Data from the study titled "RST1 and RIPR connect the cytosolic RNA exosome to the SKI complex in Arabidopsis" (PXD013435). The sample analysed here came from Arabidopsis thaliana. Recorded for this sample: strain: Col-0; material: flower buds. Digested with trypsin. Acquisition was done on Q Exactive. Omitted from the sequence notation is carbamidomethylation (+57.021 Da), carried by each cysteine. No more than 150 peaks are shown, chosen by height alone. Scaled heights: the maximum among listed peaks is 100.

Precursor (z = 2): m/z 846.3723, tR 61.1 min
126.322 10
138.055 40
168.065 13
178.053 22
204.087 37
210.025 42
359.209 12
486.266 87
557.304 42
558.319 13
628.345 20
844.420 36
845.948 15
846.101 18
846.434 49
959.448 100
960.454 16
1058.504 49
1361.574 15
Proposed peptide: SSDESQVDSEAAPRDV, probability 90%
Theoretical neutral mass: 1690.7282 Da | Matched intensity: 55% | Organism: Arabidopsis thaliana
What each peak is:
486.27 → y4
557.30 → y5 +A
628.35 → y6 +A
844.42 → y8 +SE
959.45 → y9 +D
1058.50 → y10 +V
960.45 → y9 13C